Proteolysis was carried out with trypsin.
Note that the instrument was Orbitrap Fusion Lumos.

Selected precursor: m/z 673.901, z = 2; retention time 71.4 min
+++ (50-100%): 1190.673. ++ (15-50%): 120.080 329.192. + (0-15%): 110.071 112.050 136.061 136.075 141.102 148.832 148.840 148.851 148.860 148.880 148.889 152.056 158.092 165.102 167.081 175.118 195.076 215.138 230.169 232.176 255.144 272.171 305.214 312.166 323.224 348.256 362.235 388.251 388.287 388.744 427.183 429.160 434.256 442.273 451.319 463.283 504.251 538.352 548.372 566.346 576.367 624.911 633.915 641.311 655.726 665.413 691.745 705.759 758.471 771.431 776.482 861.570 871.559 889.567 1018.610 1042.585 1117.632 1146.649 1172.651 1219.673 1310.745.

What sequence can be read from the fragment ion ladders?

Neutral mass 1345.787 Da (precursor m/z 673.901, 2+).

y series from the C-terminal end, starting value H2O + H+ (19.018):
y1 175.118: +156.100 = R
y2 272.171: +97.053 = P
y3 329.192: +57.021 = G
y? 771.431: +442.239 = a stretch that the mass alone does not identify
Last y -> MH+ (whole peptide): 575.36 = a stretch that the mass alone does not identify

Beginning at a proton (1.007), read the b ions from the N-terminus:
b1 362.235: +361.228 = G with the terminal +304.21
b2 463.283: +101.048 = T
b3 576.367: +113.084 = L/I
b5 776.482: +200.115 = a gap, perhaps L/I + S, or T + V
b6 889.567: +113.085 = L/I
b7 1018.610: +129.043 = E
The last b ion falls 310.17 short of MH+ minus water, which corresponds to a stretch that the mass alone does not identify

Partial sequence: [+304.2071]-GTL[gap 200.115]LEGPR. I and L are not distinguished.

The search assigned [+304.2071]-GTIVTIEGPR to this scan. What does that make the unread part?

Gap 200.115 -> VT (200.116)
Peptide mass: 1345.789 Da (calculated).

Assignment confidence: 99%
Fragment annotation:
* 175.118 = y1+
* 272.171 = y2+
* 329.192 = y3+
* 771.431 = y7+
* 362.235 = b1+
* 463.283 = b2+
* 576.367 = b3+
* 776.482 = b5+
* 889.567 = b6+
* 1018.610 = b7+
* 158.092 = y1-NH3+
* 255.144 = y2-NH3+
* 312.166 = y3-NH3+
* 758.471 = b5-H2O+
* 871.559 = b6-H2O+
* 548.372 = a3+
* 861.570 = a6+
* 305.214 = cleaved tag